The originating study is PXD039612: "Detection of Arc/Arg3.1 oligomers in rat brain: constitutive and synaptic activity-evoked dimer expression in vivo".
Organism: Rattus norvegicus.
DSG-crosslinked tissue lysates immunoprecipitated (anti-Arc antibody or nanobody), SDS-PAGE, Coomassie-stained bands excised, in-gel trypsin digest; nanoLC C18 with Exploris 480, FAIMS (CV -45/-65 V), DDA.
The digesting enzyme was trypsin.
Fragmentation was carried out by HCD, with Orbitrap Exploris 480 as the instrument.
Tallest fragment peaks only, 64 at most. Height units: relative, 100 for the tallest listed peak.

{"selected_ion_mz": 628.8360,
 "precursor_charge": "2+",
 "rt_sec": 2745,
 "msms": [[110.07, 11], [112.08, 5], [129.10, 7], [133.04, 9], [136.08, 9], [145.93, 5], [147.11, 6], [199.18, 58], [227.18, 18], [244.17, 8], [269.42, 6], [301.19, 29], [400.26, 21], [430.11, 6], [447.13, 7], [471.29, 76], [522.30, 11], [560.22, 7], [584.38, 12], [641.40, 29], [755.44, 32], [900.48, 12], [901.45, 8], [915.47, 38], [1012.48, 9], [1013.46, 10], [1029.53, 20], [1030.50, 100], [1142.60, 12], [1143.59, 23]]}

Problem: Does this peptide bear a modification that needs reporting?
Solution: Yes. The peptide carries the following: carbamidomethylation on C4.

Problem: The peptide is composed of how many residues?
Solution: The peptide is 12 residues long.

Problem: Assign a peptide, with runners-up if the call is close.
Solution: ILDC[Carbamidomethyl]NGIAVGPK
ID confidence: 0.99

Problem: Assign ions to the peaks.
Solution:
- y10, 1030.50
- y5, 471.29
- a2, 199.18
- y9, 915.47
- y8, 755.44
- y3, 301.19
- y7, 641.40
- y4, 400.26
- b2, 227.18
- y6, 584.38
- y10-NH3, 1013.46
- immonium C(cam), 133.04
- y10-H2O, 1012.48
- y2, 244.17
- int. DC[Carbamidomethyl]NG, 447.13
- y1-H2O, 129.10
- y1, 147.11

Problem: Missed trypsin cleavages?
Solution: No.

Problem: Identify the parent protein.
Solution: Synapsin-2 (Syn2, A6IKY0), residues 463 to 474.

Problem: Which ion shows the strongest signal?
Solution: m/z 1030.50 is assigned as y10, that is, the last 10 residues (DCNGIAVGPK), charge 1+.

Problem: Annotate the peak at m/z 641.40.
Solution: The peak at m/z 641.40 is the ion y7, which here means the last 7 residues (GIAVGPK), charge 1+.